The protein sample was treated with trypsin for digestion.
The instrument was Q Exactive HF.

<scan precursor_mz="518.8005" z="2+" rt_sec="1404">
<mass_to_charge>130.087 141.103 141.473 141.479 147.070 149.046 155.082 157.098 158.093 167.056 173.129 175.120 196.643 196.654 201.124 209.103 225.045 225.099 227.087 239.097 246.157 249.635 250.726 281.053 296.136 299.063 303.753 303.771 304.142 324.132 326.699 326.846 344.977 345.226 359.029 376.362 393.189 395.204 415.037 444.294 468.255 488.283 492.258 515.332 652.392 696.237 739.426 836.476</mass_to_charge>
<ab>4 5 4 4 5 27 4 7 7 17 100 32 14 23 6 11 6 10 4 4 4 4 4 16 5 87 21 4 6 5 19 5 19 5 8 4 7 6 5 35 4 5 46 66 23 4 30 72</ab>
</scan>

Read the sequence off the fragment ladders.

For the precursor at m/z 518.8005 in charge state 2+, the neutral mass is 1035.586 Da.

y ions read from the C-terminal end; the starting point is water plus a proton (19.018):
y1 175.120: +156.102 = R
y2 246.157: +71.037 = A
y3 345.226: +99.069 = V
y4 444.294: +99.068 = V
y5 515.332: +71.038 = A
y6 652.392: +137.060 = H
y7 739.426: +87.034 = S
y8 836.476: +97.050 = P
How far from the last y ion to MH+? 200.12 = tentatively L/I + S, or T + V, order unknown

What the steps support is {200.12}PSHAVVAR; they leave the rest open.

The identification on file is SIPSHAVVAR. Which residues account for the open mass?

200.12 = SI (calculated 200.116)
Whole peptide: calculated 1035.583 Da, measured 1035.586.

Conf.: 99%
Fragment matches:
175.120,y1 +R
246.157,y2 +A
345.226,y3 +V
444.294,y4 +V
515.332,y5 +A
652.392,y6 +H
326.699,y6++
739.426,y7 +S
836.476,y8 +P
201.124,b2 +SI
158.093,y1-NH3
173.129,a2
209.103,int. HA
225.099,int. SH
296.136,int. SHA
393.189,int. PSHA
395.204,int. SHAV
492.258,int. PSHAV